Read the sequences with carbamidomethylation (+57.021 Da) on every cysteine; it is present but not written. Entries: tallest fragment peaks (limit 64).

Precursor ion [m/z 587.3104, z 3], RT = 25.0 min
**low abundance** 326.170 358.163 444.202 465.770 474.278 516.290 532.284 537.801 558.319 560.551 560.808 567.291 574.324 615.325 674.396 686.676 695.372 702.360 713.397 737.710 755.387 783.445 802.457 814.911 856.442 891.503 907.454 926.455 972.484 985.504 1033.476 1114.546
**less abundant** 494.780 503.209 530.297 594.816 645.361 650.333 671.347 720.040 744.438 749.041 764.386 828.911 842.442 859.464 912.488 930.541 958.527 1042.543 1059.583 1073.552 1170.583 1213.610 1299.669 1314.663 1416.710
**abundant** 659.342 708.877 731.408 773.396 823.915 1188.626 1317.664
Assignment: LTEVEEESIRLQEGK - near certain, 99%
Modifications: none; Backbone bonds with an ion: 9 of 14; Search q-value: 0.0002; Precursor neutral mass: 1758.909 Da
Fragment assignments: b3-18 326.170, EVE internal 358.163, y4-17 444.202, y8^2 465.770, y9^2 530.297, y5 574.324, y10^2 594.816, b11^2 650.333, y11^2 659.342, y12^2 708.877, y6-17 713.397, y13-18^2 764.386, y13^2 773.396, y14-18^2 814.911, y14^2 823.915, y8 930.541, y9-17 1042.543, y9 1059.583, y10 1188.626, b11 1299.669, y11 1317.664, y12 1416.710

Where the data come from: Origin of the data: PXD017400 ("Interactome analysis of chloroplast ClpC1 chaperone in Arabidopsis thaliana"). Taxon: Arabidopsis thaliana. Recorded for this sample: material: rosette leaf, StrepTactin affinity eluate. Proteins were subjected to digestion with trypsin. Instrument = Q Exactive.